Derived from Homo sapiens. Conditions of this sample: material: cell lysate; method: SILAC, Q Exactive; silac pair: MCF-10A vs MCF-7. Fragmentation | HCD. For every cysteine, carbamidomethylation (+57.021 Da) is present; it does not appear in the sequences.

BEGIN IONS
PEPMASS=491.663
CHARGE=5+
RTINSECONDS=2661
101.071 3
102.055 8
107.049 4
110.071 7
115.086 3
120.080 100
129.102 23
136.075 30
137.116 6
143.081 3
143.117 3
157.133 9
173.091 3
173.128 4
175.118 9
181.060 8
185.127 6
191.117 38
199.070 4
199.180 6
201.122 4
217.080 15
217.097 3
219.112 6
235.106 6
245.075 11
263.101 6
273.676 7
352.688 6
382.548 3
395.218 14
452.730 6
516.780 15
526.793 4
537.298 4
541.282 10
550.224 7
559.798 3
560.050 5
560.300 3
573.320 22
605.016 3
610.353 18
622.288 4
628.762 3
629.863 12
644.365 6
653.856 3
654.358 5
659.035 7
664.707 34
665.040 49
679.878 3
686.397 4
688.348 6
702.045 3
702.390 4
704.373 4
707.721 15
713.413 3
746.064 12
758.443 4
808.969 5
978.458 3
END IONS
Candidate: AFDEYGRPFLIIKDQDRKSR (0.99)
Mods: none | Chemical formula: C110H172N32O32 | Theoretical neutral mass: 2453.2815 Da | Matched intensity: 68% | Backbone bonds with an ion: 12 of 19 | Source protein: T-complex protein 1 subunit epsilon (CCT5, P48643) | Protein positions: 8-27 | Taxon: Homo sapiens | Residues whose order the peaks leave open: A1-F2, G6-F9, Q15-D16, R17-S19
Explained peaks: 120.08 [imm(F)]; 665.04 [y16^3+ 13C]; 191.12 [a2]; 664.71 [y16^3+]; 136.08 [imm(Y)]; 573.32 [y9^2+]; 610.35 [y15^3+]; 516.78 [y8^2+]; 217.08 [int DE-CO]; 707.72 [y17^3+]; 395.22 [y6^2+]; 629.86 [y10^2+]; 746.06 [y18^3+]; 245.08 [int DE]; 175.12 [y1]; 102.06 [imm(E)]; 273.68 [y4^2+]; 263.10 [int FD]; 219.11 [b2]; 452.73 [y7^2+]; 235.11 [int FD-CO]; 686.40 [y11^2+]; 382.55 [y9^3+]; 101.07 [imm(Q)]